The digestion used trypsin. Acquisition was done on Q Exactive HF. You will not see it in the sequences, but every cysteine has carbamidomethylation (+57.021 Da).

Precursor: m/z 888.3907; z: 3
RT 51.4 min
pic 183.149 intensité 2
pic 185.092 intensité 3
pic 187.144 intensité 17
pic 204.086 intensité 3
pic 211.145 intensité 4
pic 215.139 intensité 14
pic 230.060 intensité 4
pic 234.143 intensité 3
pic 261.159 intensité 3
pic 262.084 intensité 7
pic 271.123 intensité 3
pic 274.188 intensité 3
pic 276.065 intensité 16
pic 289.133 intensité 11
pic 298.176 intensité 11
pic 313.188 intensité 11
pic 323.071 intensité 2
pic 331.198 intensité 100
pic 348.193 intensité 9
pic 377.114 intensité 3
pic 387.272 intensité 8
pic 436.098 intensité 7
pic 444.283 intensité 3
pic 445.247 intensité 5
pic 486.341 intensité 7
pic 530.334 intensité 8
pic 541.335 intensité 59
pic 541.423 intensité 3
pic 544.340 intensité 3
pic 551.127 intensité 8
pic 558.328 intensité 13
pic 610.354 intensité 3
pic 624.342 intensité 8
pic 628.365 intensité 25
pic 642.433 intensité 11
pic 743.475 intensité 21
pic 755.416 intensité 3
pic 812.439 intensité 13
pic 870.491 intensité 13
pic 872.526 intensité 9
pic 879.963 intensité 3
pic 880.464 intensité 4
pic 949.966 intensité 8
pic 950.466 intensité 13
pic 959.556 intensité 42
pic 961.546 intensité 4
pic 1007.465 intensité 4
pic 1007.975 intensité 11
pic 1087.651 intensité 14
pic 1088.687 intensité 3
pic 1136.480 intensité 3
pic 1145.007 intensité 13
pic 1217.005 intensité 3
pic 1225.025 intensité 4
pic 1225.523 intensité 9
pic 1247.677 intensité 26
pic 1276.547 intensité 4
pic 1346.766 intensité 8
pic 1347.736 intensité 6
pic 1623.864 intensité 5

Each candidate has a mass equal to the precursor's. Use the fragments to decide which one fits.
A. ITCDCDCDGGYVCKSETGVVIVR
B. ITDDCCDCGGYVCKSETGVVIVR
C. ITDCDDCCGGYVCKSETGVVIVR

(A)
b and y ions that find a matching peak: 19 for A, 17 for B and 16 for C.

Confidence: confident, 99%
Identified fragments:
959.556 y9
1247.677 y11
743.475 y7
187.144 a2
215.139 b2
1087.651 y10
950.466 y17++ iso1
812.439 y15++
1145.007 y20++
642.433 y6
1225.523 y21++ iso1
872.526 y8
1346.766 y12
949.966 y17++
387.272 y3
551.127 internal CDCD
624.342 y11++
436.098 internal CDC
486.341 y4
1623.864 y15
1007.465 y18++
1225.025 y21++
274.188 y2
377.114 internal TCD
1136.480 y20-NH3++
755.416 y13++